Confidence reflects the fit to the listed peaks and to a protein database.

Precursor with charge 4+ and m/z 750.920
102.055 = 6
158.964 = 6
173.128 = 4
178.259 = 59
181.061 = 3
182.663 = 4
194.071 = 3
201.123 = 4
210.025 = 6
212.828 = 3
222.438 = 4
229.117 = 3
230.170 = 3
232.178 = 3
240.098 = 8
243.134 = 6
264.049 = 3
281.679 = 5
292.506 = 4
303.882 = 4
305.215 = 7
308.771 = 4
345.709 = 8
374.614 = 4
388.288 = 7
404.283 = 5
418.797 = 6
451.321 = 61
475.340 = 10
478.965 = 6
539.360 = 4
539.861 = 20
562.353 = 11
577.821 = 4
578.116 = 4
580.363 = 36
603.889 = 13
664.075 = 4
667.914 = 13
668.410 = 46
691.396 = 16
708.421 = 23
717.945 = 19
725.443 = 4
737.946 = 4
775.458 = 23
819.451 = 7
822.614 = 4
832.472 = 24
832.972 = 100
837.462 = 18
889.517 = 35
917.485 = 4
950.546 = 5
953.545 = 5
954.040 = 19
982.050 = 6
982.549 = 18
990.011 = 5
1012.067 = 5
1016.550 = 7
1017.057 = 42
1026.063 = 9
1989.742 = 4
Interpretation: (+304.21)-VK(+304.21)LEQQ(+0.98)VDDLEGSLEQEK(+304.21)
Reliability: 95%
Elemental formula: C112[13C]21H221N25[15N]6O45
Calculated mass: 2999.6484 Da
Bond coverage: 17 of 17
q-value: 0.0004
Annotated peaks: 102.055 -> immonium E; 173.128 -> internal-SL-CO; 201.123 -> internal-SL; 229.117 -> internal-Q(+0.98)V; 243.134 -> internal-LE; 281.679 -> y2-H2O++; 305.215 -> tag ion; 345.709 -> y3-H2O++; 404.283 -> b1; 418.797 -> b2++; 451.321 -> y1; 475.340 -> b3++; 539.861 -> b4++; 562.353 -> y2-H2O; 580.363 -> y2; 603.889 -> b5++; 668.410 -> b6++; 691.396 -> y3-NH3; 708.421 -> y3; 717.945 -> b7++; 775.458 -> b8++; 819.451 -> y4-H2O; 832.972 -> b9++; 837.462 -> y4; 889.517 -> b10++; 950.546 -> y5; 954.040 -> b11++; 982.549 -> b12++; 1017.057 -> b13-H2O++; 1026.063 -> b13++

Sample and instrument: The sample derives from Mus musculus. Sample details: material: heart. The protease here was trypsin. The fragmentation method was HCD, and the measurements were made on Orbitrap Fusion Lumos.